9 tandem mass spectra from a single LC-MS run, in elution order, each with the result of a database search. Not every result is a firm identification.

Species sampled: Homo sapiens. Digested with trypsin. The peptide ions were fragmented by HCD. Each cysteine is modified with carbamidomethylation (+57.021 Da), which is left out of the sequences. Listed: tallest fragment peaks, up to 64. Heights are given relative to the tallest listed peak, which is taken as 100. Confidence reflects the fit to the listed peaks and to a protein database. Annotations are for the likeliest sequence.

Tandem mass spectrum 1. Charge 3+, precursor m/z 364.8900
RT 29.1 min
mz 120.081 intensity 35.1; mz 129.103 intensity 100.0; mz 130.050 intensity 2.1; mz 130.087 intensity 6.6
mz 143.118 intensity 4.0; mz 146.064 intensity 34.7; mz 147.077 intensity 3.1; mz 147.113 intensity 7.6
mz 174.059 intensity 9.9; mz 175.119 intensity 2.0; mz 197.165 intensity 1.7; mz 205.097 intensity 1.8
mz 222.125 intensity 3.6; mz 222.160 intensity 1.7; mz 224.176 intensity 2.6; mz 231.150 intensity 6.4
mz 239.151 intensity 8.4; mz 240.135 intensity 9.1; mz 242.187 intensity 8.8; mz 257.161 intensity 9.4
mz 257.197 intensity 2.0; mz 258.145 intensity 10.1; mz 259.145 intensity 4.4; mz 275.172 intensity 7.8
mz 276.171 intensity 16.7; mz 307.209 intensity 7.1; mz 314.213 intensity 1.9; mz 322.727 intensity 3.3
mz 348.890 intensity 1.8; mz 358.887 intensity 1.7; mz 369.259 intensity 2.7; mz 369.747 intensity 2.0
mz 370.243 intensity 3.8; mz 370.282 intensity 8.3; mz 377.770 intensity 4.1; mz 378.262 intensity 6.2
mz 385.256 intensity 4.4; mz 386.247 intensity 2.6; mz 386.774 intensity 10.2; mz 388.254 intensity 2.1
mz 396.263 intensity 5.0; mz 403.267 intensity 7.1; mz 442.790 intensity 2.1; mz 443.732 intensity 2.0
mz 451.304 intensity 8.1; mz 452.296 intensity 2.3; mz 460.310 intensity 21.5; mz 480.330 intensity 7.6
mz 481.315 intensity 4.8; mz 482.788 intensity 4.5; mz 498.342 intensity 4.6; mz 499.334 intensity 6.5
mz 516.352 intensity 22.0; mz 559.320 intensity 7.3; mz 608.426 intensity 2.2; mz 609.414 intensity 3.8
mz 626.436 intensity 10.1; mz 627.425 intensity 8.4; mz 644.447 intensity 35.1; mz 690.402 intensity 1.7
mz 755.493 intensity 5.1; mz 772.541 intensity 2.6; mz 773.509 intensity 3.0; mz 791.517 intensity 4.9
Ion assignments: 120.081 immonium F; 129.103 y1-18; 130.087 y1-17; 146.064 a1; 147.113 y1; 174.059 b1; 242.187 int. KL; 257.161 y2-18; 257.197 int. KK; 258.145 y2-17; 275.172 y2; 276.171 int. FK; 307.209 y7(3+); 314.213 y5-17(2+); 322.727 y5(2+); 358.887 prec-18(3+); 370.243 int. LKQ; 370.282 int. KKL; 378.262 y6-17(2+); 385.256 y3-18; 386.774 y6(2+); 403.267 y3; 460.310 y7(2+); 498.342 y4-18; 516.352 y4; 627.425 y5-17; 644.447 y5; 690.402 b5; 772.541 y6
Proposed sequence: [Acetyl]-MFKKLKQK
P(correct): 90%

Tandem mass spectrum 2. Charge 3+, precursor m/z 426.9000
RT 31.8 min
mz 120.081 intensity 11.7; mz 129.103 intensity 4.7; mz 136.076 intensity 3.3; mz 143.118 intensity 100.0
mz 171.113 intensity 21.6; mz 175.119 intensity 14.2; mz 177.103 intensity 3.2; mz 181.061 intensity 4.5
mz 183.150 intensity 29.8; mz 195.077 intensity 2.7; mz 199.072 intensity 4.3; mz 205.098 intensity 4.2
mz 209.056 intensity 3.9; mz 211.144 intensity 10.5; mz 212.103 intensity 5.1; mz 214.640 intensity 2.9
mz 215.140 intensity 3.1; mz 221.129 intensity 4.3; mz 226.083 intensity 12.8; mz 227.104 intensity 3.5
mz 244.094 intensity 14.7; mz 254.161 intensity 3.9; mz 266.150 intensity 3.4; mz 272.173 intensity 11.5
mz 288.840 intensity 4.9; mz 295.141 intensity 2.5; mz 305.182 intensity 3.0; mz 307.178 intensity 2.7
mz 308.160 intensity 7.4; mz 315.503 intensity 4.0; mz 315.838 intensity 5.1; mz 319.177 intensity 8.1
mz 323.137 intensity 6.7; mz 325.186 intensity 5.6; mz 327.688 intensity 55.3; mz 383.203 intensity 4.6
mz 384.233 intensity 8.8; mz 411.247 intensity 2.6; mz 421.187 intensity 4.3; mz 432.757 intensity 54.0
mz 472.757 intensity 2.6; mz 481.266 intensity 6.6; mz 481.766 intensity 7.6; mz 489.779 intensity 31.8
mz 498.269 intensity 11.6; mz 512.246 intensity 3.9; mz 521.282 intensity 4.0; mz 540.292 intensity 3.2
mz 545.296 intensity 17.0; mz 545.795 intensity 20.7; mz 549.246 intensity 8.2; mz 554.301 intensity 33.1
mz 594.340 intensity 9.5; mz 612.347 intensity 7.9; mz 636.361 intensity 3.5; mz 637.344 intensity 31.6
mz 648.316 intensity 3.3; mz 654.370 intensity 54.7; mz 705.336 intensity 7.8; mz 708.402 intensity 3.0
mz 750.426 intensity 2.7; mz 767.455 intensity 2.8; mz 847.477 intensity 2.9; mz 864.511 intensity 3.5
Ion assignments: 143.118 a2; 171.113 b2; 175.119 y1; 183.150 int. PL-28; 211.144 int. PL; 212.103 int. NP; 214.640 y3(2+); 226.083 int. EN-18; 227.104 int. PE; 244.094 int. EN; 254.161 y2-18; 272.173 y2; 319.177 y5-17(2+); 325.186 int. NPL; 327.688 y5(2+); 383.203 int. PER; 384.233 y6(2+); 411.247 y3-17; 432.757 y7(2+); 481.266 y8-17(2+); 481.766 y8-17(2+)+i; 489.779 y8(2+); 540.292 y4-17; 545.296 y9-18(2+); 545.795 y9-18(2+)+i; 554.301 y9(2+); 636.361 y5-18; 637.344 y5-17; 654.370 y5; 750.426 y6-17; 767.455 y6; 847.477 y7-17; 864.511 y7
Proposed sequence: GLENPLPERPR via the M+1 peak
P(correct): 90%

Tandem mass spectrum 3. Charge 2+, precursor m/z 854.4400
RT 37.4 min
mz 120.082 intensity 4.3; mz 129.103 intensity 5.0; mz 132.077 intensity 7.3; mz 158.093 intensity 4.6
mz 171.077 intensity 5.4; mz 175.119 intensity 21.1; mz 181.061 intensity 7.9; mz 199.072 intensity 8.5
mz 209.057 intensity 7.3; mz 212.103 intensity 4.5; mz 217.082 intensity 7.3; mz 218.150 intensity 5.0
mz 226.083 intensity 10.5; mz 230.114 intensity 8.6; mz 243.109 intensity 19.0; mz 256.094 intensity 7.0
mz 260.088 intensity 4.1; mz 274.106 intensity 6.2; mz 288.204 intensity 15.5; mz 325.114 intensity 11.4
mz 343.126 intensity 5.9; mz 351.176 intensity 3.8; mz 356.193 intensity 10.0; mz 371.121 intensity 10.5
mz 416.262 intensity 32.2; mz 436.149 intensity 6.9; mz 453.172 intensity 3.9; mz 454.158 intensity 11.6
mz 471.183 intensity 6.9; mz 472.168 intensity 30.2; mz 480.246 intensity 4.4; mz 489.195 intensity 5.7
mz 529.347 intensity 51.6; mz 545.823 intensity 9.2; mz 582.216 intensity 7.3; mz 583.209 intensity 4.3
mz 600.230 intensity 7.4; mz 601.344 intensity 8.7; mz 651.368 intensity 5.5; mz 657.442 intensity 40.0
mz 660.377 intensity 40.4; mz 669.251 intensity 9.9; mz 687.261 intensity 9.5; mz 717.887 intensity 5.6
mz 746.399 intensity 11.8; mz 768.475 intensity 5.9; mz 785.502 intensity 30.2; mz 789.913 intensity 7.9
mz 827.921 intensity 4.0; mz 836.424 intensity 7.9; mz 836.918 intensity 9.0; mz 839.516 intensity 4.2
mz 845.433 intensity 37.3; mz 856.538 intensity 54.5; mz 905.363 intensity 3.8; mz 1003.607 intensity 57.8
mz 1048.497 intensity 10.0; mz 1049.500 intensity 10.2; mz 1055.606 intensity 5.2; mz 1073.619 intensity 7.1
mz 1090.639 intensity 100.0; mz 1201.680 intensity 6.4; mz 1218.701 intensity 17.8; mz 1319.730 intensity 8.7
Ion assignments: 120.082 immonium F; 158.093 y1-17; 175.119 y1; 199.072 b2-18; 212.103 int. TQ-18; 217.082 b2; 230.114 int. TQ; 256.094 b3-18; 260.088 int. SGD; 274.106 b3; 288.204 y2; 371.121 b4-18; 416.262 y3; 472.168 b5-18; 529.347 y4; 545.823 y9(2+); 600.230 b6-18; 601.344 y10-17(2+); 651.368 y11-18(2+); 657.442 y5; 660.377 y11(2+); 687.261 b7-18; 717.887 y12(2+); 746.399 y13(2+); 768.475 y6-17; 785.502 y6; 789.913 y14(2+); 839.516 y7-17; 845.433 prec-18(2+); 856.538 y7; 905.363 b9-18; 1003.607 y8; 1073.619 y9-17; 1090.639 y9; 1201.680 y10-17; 1218.701 y10
Proposed sequence: ESGDTQSFAQKLQLR
P(correct): 99%

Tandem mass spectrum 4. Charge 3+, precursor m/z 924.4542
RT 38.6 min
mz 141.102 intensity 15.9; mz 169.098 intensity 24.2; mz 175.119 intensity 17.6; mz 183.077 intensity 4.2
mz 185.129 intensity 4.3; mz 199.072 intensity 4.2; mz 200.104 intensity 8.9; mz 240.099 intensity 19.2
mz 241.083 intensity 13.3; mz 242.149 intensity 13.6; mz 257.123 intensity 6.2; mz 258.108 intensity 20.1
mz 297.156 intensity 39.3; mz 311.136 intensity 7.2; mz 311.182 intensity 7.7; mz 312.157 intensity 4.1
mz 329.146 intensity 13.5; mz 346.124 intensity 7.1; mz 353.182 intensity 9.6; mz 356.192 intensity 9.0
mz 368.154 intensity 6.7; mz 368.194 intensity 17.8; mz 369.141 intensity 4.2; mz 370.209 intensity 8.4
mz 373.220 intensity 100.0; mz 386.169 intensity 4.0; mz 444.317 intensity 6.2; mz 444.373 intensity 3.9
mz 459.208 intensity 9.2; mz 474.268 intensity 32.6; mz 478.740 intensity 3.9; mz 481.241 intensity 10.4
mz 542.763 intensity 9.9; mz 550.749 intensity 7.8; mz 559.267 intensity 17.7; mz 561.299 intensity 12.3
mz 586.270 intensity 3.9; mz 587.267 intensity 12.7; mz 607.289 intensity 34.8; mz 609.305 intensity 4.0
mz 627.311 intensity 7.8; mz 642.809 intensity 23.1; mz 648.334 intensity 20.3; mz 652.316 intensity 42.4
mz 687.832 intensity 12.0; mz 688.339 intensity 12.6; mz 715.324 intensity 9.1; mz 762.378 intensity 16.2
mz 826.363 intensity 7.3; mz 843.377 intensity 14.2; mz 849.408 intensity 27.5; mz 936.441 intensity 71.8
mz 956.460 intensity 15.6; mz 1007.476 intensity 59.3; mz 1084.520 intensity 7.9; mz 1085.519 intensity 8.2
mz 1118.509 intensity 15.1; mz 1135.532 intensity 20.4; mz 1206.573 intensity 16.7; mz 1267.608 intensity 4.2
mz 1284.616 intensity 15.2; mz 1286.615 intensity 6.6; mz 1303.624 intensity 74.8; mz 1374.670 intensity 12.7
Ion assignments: 141.102 int. AP-28; 169.098 int. AP; 175.119 y1; 185.129 int. AL; 200.104 int. AQ; 240.099 int. EQ-18; 242.149 int. QL; 257.123 int. QQ; 258.108 int. EQ; 297.156 int. PAQ; 312.157 b3-18; 329.146 int. QQ[Deamidated]A; 346.124 int. SEE; 356.192 y3-17; 368.154 int. EQQ-18; 368.194 int. APAQ; 370.209 int. QQL; 373.220 y3; 386.169 int. EQQ; 459.208 b4; 474.268 y4; 559.267 y11-18(2+); 561.299 y5; 587.267 b5; 648.334 y6; 652.316 y13(2+); 687.832 y14(2+); 688.339 y14(2+)+i; 715.324 b6; 762.378 y7; 826.363 b7-17; 843.377 b7; 849.408 y8; 936.441 y9; 956.460 b8; 1007.476 y10; 1084.520 b9; 1085.519 b9+i; 1118.509 y11-17; 1135.532 y11; 1206.573 y12; 1284.616 b11; 1303.624 y13; 1374.670 y14
Proposed sequence: ISEEQQQLQQ[Deamidated]ALAPAQASSNSSTPTR
P(correct): 55%
Also possible: ISEEQQQLQ[Deamidated]QALAPAQASSNSSTPTR (confidence 45%)
Same sequence; the site is what is uncertain.

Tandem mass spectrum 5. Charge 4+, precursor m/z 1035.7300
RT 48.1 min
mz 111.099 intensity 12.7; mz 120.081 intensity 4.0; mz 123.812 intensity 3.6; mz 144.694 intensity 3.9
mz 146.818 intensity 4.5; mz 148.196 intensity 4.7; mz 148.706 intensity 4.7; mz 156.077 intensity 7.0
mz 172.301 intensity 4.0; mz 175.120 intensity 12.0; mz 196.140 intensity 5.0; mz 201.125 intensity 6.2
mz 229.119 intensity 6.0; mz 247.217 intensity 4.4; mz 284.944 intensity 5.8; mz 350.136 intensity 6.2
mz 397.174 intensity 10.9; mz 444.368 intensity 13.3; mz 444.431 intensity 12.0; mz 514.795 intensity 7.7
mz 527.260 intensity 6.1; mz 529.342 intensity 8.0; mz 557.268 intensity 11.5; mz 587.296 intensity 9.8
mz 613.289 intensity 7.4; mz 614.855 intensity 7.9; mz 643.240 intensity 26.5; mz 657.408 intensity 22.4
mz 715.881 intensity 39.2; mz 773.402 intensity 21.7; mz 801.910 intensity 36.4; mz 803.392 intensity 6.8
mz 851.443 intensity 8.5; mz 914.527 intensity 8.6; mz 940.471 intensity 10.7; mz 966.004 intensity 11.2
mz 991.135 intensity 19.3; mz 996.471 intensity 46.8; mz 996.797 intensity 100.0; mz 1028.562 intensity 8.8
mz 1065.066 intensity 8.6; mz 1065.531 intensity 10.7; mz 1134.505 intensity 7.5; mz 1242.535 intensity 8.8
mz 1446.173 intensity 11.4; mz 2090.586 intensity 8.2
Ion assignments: 120.081 immonium F; 175.120 y1; 201.125 a2; 229.119 b2; 350.136 int. SFD; 397.174 int. DPPS; 514.795 y8(2+); 529.342 y4; 613.289 b6-18; 614.855 y10(2+); 643.240 int. PPSDMD; 657.408 y5; 715.881 y12(2+); 773.402 y13(2+); 801.910 y14(2+); 803.392 b8; 851.443 y15(2+); 914.527 y7; 996.797 y27(3+); 1065.531 y19(2+); 1134.505 b11-18; 1446.173 y26(2+)
Proposed sequence: LDLDSSTASFDPPSDMDSEAEDLVGN[Deamidated]SDSLNKEQLIQR
P(correct): 90%

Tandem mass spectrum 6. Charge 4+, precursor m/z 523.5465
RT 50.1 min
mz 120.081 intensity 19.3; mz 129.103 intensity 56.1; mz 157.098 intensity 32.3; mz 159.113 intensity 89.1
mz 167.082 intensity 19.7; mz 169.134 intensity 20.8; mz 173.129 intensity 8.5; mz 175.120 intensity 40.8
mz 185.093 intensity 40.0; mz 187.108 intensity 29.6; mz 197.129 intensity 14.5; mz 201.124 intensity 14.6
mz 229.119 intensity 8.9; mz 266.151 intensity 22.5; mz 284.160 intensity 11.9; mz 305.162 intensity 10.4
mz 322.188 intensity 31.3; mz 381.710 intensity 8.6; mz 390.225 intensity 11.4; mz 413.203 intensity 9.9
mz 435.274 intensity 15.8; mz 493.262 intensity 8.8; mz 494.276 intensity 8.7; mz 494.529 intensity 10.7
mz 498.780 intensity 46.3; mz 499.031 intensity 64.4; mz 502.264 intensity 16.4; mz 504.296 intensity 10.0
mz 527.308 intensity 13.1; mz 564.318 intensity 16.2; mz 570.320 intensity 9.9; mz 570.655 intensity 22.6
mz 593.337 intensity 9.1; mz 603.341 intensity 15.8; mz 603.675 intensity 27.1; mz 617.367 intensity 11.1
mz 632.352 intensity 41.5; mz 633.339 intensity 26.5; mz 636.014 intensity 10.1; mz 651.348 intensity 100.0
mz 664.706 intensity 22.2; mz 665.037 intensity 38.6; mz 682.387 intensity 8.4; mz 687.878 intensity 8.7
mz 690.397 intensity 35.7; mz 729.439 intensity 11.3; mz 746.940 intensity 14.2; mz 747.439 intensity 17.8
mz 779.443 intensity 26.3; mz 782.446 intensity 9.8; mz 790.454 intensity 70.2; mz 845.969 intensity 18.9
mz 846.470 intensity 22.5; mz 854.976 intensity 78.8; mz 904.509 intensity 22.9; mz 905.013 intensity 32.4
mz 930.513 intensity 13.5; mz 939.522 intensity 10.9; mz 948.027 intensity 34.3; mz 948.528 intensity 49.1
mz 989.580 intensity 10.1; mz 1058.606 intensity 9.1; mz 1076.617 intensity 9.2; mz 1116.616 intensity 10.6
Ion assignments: 120.081 immonium F; 157.098 int. PS-28; 159.113 int. SV-28; 167.082 int. PS-18; 169.134 a2; 173.129 int. SL-28; 175.120 y1; 185.093 int. PS; 187.108 int. SV; 197.129 b2; 201.124 int. SL; 229.119 int. VE; 266.151 b3-18; 284.160 b3; 305.162 y2-17; 322.188 y2; 381.710 y6-17(2+); 390.225 y6(2+); 413.203 int. PSVE; 435.274 y3; 498.780 y17(4+); 499.031 y17(4+)+i; 504.296 y4-18; 527.308 y13(3+); 570.320 y14(3+); 603.341 y15(3+); 603.675 y15(3+)+i; 632.352 y16(3+); 633.339 y5-18; 651.348 y5; 664.706 y17(3+); 665.037 y17(3+)+i; 690.397 y11(2+); 746.940 y12(2+); 747.439 y12(2+)+i; 779.443 y6; 790.454 y13(2+); 845.969 y14-18(2+); 846.470 y14-17(2+); 854.976 y14(2+); 904.509 y15(2+); 905.013 y15(2+)+i; 939.522 y16-17(2+); 948.027 y16(2+); 948.528 y16(2+)+i; 989.580 y8; 1058.606 y9-18; 1076.617 y9
Proposed sequence: VPSVESLFRSPIKESLFR
P(correct): 99%

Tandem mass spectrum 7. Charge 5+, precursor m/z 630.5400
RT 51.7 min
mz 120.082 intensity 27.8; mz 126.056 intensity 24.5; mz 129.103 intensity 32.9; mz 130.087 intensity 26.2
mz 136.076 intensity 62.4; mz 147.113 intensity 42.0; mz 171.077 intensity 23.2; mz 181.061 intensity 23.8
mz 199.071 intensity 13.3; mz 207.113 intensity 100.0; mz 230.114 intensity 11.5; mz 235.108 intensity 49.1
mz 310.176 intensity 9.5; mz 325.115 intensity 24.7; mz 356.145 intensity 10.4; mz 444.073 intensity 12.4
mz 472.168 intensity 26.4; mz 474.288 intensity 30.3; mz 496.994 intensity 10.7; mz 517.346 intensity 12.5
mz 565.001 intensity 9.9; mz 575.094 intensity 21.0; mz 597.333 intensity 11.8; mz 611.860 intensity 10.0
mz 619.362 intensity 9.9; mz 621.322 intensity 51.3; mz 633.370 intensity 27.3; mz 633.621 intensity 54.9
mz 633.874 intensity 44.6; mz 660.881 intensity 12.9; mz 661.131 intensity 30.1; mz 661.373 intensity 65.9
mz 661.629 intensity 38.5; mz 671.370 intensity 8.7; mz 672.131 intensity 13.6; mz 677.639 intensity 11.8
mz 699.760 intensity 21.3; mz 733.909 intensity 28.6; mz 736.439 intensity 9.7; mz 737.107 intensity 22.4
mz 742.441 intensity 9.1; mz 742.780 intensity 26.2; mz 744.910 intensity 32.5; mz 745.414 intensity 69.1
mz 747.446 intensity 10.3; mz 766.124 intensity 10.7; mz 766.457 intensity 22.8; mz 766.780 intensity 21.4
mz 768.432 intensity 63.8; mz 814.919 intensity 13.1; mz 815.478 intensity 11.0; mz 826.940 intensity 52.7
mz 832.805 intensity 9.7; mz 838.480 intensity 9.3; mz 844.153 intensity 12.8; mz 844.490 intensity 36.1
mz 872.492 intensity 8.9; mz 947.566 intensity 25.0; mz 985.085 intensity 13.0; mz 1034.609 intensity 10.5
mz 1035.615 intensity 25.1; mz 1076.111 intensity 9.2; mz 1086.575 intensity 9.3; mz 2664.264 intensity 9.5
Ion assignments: 120.082 immonium F; 129.103 y1-18; 130.087 y1-17; 147.113 y1; 199.071 b2-18; 472.168 b5-18; 474.288 y8(2+); 619.362 y16(3+); 671.370 y12-18(2+); 699.760 y18(3+); 742.441 y19(3+); 747.446 y6; 766.124 y20(3+); 766.457 y20(3+)+i; 844.153 y22(3+); 844.490 y22(3+)+i; 947.566 y8; 985.085 y17(2+)
Proposed sequence: ESGDTQ[Deamidated]SFAQKLQLRVPSVESLFRSPIK
P(correct): 40%
Also possible: ESGDTQSFAQ[Deamidated]KLQLRVPSVESLFRSPIK (confidence 35%); ESGDTQSFAQKLQLRVPSVESLFRSPIK via the M+1 peak (confidence 15%)

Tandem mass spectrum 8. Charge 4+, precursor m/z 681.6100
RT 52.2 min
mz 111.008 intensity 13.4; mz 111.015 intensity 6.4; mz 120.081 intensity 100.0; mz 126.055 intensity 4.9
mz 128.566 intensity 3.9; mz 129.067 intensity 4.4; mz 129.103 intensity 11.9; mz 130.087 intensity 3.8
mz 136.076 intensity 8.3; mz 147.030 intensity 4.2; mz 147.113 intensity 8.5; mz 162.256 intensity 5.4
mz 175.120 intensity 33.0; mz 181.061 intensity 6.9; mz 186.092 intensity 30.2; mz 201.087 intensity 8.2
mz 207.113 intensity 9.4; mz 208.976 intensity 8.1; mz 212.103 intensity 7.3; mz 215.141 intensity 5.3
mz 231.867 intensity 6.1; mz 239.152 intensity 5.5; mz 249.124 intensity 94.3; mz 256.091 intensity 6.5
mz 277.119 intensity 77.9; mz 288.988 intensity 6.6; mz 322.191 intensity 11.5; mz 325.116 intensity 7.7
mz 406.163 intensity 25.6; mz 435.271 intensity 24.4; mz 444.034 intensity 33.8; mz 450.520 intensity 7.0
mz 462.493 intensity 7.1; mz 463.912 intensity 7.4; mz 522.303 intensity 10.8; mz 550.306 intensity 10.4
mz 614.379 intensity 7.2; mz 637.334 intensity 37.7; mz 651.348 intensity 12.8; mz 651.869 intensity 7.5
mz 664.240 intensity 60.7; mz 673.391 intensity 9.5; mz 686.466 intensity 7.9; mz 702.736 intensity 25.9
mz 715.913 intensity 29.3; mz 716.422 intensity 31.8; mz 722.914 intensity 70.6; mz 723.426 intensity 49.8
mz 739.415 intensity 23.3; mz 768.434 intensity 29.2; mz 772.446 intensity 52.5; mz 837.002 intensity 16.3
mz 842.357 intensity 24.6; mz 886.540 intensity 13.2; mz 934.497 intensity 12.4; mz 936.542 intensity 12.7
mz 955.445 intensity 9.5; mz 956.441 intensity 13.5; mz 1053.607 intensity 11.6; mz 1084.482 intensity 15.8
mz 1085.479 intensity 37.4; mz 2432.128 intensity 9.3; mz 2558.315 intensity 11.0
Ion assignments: 120.081 immonium F; 175.120 y1; 256.091 b3-18; 322.191 y2; 435.271 y3; 522.303 y4; 651.348 y5; 651.869 y11(2+); 702.736 y18(3+); 715.913 y12(2+); 772.446 y13(2+); 934.497 y8; 936.542 y16(2+); 1053.607 y18(2+)
Proposed sequence: ESGDTQSFAQ[Deamidated]KLQLRVPSVESLFR
P(correct): 65%
Also possible: ESGDTQSFAQKLQLRVPSVESLFR via the M+1 peak (confidence 20%)
A deamidated peptide is hard to tell from a heavier isotope of the unmodified one.

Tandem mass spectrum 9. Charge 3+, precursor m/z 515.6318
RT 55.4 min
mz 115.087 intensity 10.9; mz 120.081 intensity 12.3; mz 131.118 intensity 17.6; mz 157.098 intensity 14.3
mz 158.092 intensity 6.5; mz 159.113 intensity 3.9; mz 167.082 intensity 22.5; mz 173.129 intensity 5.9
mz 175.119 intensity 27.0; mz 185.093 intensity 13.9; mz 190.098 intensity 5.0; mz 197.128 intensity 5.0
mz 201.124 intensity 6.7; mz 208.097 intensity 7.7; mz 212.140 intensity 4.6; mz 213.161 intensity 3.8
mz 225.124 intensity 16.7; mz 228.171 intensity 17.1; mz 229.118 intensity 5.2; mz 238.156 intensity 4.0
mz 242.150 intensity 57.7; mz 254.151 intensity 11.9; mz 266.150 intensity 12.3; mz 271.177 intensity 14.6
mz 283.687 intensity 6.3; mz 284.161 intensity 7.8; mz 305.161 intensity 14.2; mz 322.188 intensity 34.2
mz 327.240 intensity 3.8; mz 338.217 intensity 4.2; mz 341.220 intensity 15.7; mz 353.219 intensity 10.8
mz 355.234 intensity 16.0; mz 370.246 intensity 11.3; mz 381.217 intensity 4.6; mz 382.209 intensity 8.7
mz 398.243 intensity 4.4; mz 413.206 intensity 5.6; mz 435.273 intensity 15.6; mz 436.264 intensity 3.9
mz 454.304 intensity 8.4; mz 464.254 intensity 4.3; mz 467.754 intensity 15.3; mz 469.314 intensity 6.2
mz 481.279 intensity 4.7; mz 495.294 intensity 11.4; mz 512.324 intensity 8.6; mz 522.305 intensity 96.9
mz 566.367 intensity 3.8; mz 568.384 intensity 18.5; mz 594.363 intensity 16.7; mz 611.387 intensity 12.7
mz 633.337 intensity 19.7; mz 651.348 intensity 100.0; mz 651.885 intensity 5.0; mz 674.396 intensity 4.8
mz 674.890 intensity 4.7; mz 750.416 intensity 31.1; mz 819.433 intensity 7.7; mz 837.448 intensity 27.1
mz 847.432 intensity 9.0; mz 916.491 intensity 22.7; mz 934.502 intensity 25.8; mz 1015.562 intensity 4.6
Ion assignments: 120.081 immonium F; 157.098 int. PS-28; 158.092 y1-17; 167.082 int. PS-18; 173.129 int. SL-28; 175.119 y1; 185.093 int. PS; 197.128 int. VP; 201.124 int. SL; 225.124 b2-17; 229.118 int. VE; 242.150 b2; 266.150 int. VPS-18; 271.177 int. LR[Deamidated]; 284.161 int. VPS; 305.161 y2-17; 322.188 y2; 327.240 a3; 355.234 b3; 370.246 int. LR[Deamidated]V; 398.243 b7(2+); 413.206 int. PSVE; 435.273 y3; 467.754 y8(2+); 495.294 b4-17; 512.324 b4; 522.305 y4; 594.363 b5-17; 611.387 b5; 633.337 y5-18; 651.348 y5; 750.416 y6; 819.433 y7-18; 837.448 y7; 916.491 y8-18; 934.502 y8; 1015.562 y9-18
Proposed sequence: LQLR[Deamidated]VPSVESLFR
P(correct): 90%
Also possible: LQ[Deamidated]LRVPSVESLFR (confidence 10%)
Same sequence; the site is what is uncertain.